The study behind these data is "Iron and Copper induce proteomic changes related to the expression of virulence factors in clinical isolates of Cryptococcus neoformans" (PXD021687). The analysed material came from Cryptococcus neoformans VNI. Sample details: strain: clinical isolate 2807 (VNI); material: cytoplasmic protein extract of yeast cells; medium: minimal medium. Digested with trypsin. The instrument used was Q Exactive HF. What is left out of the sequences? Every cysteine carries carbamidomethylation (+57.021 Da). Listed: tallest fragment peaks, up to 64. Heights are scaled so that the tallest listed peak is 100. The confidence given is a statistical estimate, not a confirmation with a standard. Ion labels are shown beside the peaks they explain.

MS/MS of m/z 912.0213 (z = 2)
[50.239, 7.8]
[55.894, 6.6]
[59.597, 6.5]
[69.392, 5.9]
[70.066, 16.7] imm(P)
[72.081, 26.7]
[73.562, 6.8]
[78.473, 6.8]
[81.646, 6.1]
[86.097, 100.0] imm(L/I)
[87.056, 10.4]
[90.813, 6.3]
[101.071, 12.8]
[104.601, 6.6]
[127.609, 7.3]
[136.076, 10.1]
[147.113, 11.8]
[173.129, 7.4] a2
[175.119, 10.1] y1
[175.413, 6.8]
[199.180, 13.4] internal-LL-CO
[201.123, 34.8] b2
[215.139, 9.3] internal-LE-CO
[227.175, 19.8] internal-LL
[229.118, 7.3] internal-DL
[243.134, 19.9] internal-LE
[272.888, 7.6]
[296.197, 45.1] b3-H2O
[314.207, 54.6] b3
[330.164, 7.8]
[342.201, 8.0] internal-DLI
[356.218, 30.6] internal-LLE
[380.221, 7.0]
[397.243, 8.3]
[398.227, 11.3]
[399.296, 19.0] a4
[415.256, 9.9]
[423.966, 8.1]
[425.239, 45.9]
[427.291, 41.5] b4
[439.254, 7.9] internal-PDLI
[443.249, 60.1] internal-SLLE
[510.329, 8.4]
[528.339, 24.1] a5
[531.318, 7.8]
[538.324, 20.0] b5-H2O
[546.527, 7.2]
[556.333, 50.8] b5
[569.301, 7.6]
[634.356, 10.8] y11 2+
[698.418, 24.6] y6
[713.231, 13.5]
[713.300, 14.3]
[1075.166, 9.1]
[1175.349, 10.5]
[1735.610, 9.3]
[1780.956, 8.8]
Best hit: LSLLEPDLIMPAILER (strong)
Elemental formula: C83H143N19O24S; Monoisotopic mass: 1822.0274 Da; Intensity explained: 65%; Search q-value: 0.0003; Protein match: Proteasome activator subunit 4 (CNAG_05977, J9VPV9); Protein positions: 629-644; Taxon: Cryptococcus neoformans; Neutral mass: 1822.028 Da